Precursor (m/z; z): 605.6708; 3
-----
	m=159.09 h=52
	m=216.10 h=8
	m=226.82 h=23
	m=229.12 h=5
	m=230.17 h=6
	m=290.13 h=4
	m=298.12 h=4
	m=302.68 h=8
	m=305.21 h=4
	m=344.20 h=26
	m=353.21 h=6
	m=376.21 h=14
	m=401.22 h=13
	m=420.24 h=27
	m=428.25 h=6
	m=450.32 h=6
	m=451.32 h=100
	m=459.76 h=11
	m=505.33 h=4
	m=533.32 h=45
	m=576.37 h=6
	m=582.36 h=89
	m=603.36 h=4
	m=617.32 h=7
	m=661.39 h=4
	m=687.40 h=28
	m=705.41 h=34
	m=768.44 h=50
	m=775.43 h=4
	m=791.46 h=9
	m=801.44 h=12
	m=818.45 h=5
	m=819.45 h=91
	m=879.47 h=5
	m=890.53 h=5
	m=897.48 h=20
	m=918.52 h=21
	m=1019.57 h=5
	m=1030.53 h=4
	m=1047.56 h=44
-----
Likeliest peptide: (+304.21)-DIATNVEWMK(+304.21)
Assignment confidence: 99%
Calculated mass: 1813.9894 Da | Mass error: +0.7 ppm | Backbone bonds with an ion: 8 of 9 | Protein's organism: Bdellovibrio bacteriovorus | Observed mass: 1813.991 Da | Stretches of unproven order: A3-T4
Assignments: 451.32 (y1); 582.36 (y2); 768.44 (y3); 897.48 (y4); 420.24 (b1); 533.32 (b2); 705.41 (b4); 819.45 (b5); 918.52 (b6); 1047.56 (b7); 376.21 (y3-NH3++); 879.47 (y4-H2O); 687.40 (b4-H2O); 801.44 (b5-H2O); 1030.53 (b7-NH3); 505.33 (a2); 576.37 (a3); 791.46 (a5); 890.53 (a6); 1019.57 (a7); 216.10 (int TN); 229.12 (int VE); 159.09 (immonium W); 305.21 (tag ion)

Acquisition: The sample derives from Bdellovibrio bacteriovorus HD100. Protease used: trypsin. The peptides were measured on Orbitrap Fusion Lumos.